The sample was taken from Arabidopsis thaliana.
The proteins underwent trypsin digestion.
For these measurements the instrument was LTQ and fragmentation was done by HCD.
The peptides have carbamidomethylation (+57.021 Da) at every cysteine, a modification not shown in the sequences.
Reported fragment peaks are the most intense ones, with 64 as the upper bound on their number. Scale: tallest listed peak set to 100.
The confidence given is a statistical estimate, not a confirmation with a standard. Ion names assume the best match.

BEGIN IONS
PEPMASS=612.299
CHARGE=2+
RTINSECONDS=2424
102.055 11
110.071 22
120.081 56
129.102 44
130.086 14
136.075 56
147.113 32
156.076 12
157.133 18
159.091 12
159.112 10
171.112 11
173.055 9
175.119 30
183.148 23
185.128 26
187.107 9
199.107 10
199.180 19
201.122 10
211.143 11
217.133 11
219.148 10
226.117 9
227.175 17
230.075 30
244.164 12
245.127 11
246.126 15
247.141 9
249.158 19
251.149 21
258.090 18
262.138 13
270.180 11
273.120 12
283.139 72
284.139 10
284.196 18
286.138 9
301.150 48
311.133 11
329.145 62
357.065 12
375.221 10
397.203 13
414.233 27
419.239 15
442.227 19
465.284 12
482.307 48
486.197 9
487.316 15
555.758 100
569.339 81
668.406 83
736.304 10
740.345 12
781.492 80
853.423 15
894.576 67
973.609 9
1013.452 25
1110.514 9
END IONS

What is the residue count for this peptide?
A total of 10 residues.

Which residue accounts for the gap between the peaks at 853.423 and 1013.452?
Gap of 160.029 observed, consistent with residue mass 160.031 for cysteine (C) with carbamidomethylation.

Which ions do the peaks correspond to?
y1-H2O = 129.10 | y1-NH3 = 130.09 | Imm-Y = 136.08 | y1 = 147.11 | a2 = 183.15 | b2 = 211.14 | y2 = 262.14 | y3 = 375.22 | internal-PCLD = 486.20 | y9²⁺ = 555.76 | y6 = 740.35 | y7 = 853.42 | y8 = 1013.45 | y9 = 1110.51

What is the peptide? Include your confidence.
{"IPCLDSYLDK": 0.90}